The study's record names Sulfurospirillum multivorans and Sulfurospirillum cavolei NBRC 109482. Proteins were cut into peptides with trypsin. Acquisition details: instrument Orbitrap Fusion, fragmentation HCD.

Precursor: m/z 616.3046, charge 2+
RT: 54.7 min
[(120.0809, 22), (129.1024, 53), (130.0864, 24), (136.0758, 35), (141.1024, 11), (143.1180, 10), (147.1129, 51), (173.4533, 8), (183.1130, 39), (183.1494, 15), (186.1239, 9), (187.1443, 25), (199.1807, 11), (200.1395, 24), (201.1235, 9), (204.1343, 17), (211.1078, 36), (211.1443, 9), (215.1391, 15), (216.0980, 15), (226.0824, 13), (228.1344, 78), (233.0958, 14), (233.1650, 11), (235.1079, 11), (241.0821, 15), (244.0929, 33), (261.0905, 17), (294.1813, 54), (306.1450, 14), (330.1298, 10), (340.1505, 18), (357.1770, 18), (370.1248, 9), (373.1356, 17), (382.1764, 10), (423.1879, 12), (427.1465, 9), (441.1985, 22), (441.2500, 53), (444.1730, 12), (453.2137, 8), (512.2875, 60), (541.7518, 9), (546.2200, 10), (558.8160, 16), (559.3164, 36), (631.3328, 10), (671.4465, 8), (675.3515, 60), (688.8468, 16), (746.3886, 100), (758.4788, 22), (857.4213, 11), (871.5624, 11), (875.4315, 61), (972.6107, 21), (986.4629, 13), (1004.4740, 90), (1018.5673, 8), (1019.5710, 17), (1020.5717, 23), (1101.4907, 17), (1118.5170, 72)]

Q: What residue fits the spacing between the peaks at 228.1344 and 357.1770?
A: Gap 129.0426: glutamate (E), residue mass 129.0426.

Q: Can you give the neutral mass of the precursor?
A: 1230.595 Da, which is the difference m/z − 1.00728 multiplied by 2.

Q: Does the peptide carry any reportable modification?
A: No modifications to list.

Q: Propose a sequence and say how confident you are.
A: INEEAYAFFK - 0.99

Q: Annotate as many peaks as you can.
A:
ion	m/z
y6	746.3886
y8	1004.4740
b2	228.1344
y9	1118.5170
y7	875.4315
y4	512.2875
y5	675.3515
y2	294.1813
y3	441.2500
y1-H2O	129.1024
y1	147.1129
b2-NH3	211.1078
imm(Y)	136.0758
NE internal	244.0929
a2	200.1395
y1-NH3	130.0864
imm(F)	120.0809
b3	357.1770
b3-NH3	340.1505
y9-NH3	1101.4907
NEE internal	373.1356
NE-CO internal	216.0980
AYA internal	306.1450
NE-H2O internal	226.0824
y8-H2O	986.4629
NEEA internal	444.1730
y7-H2O	857.4213
AY internal	235.1079
EEA internal	330.1298
YAF internal	382.1764
AYAF internal	453.2137
Likely also present: METLSGQLLLK (2+), giving b2 261.0905, y6 671.4465, y7 758.4788, y8 871.5624, y9 972.6107